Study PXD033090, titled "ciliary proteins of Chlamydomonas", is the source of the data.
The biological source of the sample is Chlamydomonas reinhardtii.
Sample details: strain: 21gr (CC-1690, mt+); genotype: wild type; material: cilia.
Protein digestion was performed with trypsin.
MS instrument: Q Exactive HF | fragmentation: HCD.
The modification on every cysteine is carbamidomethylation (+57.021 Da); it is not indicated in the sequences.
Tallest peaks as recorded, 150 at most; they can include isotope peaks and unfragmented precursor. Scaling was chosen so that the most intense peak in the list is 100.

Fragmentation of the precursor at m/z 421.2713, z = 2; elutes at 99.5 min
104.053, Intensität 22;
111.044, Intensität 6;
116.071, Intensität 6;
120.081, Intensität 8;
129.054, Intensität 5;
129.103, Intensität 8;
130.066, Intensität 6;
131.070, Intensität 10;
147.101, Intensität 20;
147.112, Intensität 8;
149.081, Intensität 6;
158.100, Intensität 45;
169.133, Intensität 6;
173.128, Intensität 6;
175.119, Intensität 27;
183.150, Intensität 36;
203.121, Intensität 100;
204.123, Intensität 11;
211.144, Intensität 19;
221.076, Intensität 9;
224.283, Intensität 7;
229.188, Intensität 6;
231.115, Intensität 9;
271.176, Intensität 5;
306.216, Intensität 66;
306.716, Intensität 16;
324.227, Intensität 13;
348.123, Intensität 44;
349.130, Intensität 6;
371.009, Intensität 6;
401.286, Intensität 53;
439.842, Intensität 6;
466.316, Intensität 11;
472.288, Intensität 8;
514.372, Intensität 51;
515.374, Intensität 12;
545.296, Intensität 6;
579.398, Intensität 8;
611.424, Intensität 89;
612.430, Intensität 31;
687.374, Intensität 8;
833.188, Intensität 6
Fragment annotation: 175.119 = y1; 401.286 = y3; 514.372 = y4; 611.424 = y5; 306.216 = y5^2; 231.115 = b2; 271.176 = y2-NH3; 203.121 = a2; 183.150 = PL-CO internal; 211.144 = PL internal; 324.227 = PLI internal; 104.053 = imm. M; 204.123 = a2 iso1; 306.716 = y5^2 iso1; 515.374 = y4 iso1; 612.430 = y5 iso1
First choice: MVPLIIR, probability 45%; or MVPLLLR, probability 45%
I/L variants: identical fragment masses.
Measured neutral mass: 840.528 Da